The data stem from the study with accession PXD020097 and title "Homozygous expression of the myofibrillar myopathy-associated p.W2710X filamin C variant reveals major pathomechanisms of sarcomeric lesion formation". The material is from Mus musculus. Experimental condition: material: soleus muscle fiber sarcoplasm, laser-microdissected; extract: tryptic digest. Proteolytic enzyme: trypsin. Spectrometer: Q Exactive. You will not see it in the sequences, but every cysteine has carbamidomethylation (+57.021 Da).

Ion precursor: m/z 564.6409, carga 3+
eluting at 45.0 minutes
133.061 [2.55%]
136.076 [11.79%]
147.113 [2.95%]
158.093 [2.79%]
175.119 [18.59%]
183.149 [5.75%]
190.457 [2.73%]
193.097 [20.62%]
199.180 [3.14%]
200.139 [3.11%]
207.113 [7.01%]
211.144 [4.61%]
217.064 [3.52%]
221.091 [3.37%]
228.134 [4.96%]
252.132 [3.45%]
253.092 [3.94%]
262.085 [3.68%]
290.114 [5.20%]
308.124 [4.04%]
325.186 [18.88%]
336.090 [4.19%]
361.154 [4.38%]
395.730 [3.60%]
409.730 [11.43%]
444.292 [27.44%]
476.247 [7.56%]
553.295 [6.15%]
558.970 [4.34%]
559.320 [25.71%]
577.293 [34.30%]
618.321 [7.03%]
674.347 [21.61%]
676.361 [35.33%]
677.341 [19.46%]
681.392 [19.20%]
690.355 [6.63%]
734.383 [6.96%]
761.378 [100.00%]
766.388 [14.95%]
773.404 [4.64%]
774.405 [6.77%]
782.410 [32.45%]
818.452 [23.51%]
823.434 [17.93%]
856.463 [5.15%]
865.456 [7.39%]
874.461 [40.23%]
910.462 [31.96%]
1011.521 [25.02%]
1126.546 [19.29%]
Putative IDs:
1. KPLNIDHLSDDK[+27.9949]LR (90%)
PTMs: formylation on K12
Monoisotopic mass: 1690.9002 Da
Error: +0.4 ppm
Intensity explained: 63%
Cleavages seen: 10 of 13
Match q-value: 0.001
Precursor neutral mass: 1690.901 Da
Annotation: y1 at 175.119, y3 at 444.292, y4 at 559.320, y5 at 674.347, y6 at 761.378, y7 at 874.461, y8 at 1011.521, y9 at 1126.546, y11++ at 677.341, y13++ at 782.410, b6 at 681.392, b7 at 818.452, b7++ at 409.730, y1-NH3 at 158.093, y13-H2O++ at 773.404, parent-NH3+++ at 558.970, int(PL-CO) at 183.149, int(LN-CO) at 200.139, int(PL) at 211.144, int(LN) at 228.134, int(DH) at 253.092, int(PLN) at 325.186, int(PLNID) at 553.295, int(PLNIDH) at 690.355